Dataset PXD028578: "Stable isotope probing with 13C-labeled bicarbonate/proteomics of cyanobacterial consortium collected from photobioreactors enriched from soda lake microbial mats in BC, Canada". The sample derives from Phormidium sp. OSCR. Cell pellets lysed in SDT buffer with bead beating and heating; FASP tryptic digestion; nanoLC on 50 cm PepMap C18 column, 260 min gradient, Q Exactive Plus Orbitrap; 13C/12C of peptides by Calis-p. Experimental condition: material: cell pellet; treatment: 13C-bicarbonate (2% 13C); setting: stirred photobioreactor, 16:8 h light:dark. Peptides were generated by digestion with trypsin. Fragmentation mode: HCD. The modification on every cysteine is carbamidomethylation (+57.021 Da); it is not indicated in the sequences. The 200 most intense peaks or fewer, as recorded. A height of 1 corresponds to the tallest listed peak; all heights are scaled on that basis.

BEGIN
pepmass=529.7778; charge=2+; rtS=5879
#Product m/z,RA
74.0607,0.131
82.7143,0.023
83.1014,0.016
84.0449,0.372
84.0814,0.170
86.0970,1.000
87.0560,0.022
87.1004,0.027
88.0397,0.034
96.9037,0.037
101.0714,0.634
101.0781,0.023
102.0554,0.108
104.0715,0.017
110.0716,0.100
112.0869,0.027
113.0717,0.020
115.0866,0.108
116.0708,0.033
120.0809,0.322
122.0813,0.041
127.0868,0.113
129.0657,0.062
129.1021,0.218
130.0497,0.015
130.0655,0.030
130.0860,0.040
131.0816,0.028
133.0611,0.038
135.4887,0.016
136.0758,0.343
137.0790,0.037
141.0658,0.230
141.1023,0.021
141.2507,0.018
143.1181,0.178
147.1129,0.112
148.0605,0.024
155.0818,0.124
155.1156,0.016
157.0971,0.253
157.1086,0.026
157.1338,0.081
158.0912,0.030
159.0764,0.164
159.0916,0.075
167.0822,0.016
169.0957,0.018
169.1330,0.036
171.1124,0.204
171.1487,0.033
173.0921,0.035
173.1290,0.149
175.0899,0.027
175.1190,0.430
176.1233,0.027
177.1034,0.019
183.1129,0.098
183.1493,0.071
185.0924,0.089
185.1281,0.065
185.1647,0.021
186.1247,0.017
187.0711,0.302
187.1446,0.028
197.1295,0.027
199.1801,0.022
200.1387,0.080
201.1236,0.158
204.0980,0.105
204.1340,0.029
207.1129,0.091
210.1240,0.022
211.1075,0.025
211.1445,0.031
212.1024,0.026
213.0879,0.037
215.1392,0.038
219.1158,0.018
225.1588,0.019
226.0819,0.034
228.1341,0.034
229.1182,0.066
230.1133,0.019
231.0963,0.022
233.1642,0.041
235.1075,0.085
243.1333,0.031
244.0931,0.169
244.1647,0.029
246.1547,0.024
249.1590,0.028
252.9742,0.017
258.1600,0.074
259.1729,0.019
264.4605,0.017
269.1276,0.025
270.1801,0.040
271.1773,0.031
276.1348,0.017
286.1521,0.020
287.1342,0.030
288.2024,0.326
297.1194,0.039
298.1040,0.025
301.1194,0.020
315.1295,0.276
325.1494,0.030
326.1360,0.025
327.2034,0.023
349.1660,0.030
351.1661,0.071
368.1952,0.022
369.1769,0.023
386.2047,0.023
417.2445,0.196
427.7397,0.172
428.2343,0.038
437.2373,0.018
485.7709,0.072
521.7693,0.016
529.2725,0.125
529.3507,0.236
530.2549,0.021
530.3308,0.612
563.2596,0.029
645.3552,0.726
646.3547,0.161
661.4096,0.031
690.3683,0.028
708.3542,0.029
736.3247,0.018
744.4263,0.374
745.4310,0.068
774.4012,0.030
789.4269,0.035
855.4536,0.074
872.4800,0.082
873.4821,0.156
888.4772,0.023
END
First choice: ADQVDLEIR, near certain, 98%
Modified residues: none; Theoretical neutral mass: 1057.5404 Da; Precursor error: +0.6 ppm; Intensity explained: 44%; Cleavages seen: 6 of 8; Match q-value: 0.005; Neutral mass: 1057.541 Da; Order taken from the database: A1-D2, D5-L6
Assignments:
  84.04 imm(E-H2O)
  86.10 imm(L/I)
  87.10 imm(L/I) isotope
  88.04 imm(D)
  101.07 imm(Q)
  102.06 imm(E)
  112.09 imm(R-NH3)
  157.11 y(1)-H2O
  158.09 y(1)-NH3
  159.08 a(2)
  175.12 y(1)
  176.12 y(1) isotope
  187.07 b(2)
  271.18 y(2)-NH3
  287.13 a(3)
  288.20 y(2)
  297.12 b(3)-H2O
  298.10 b(3)-NH3
  315.13 b(3)
  417.24 y(3)
  427.74 y(7)-H2O++
  428.23 y(7)-NH3++
  645.36 y(5)
  646.35 y(5) isotope
  744.43 y(6)
  745.43 y(6) isotope
  855.45 y(7)-NH3
  872.48 y(7)